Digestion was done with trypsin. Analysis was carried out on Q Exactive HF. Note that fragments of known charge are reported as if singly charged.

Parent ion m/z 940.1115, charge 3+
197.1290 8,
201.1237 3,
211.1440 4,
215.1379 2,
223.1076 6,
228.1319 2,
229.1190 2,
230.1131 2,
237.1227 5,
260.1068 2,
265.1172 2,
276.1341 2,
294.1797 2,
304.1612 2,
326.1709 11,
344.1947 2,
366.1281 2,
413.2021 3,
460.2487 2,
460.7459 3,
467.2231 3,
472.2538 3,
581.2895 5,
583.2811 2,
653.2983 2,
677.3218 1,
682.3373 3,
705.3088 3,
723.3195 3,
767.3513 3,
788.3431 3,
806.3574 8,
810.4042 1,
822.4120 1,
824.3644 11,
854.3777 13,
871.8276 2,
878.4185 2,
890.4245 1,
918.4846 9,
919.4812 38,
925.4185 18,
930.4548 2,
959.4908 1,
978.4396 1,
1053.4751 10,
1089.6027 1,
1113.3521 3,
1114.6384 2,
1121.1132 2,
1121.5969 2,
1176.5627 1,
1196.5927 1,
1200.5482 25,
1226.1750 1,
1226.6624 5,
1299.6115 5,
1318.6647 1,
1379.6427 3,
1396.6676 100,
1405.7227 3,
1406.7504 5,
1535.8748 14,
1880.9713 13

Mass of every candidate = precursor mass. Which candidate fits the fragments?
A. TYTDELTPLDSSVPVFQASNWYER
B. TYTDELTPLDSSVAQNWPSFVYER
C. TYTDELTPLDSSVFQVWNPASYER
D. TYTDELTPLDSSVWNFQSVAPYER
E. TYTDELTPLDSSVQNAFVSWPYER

A, which is TYTDELTPLDSSVPVFQASNWYER.

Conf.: 99%
Fragment assignments: y11 1396.67, y9 1200.55, y7 925.42, y6 854.38, int. PLD 326.17, b7 824.36, y8 1053.48, int. VP 197.13, b7-H2O 806.36, a2 237.12, y10 1299.61, int. PL 211.14, int. PLDS 413.20, b6-H2O 705.31, y5 767.35, int. LD-CO 201.12, b6 723.32, int. PVFQ 472.25, y11-NH3 1379.64, y3 467.22, int. FQ 276.13, y4 653.30, b2 265.12, y2 304.16, int. LD 229.12, int. PVF 344.19, int. LT 215.14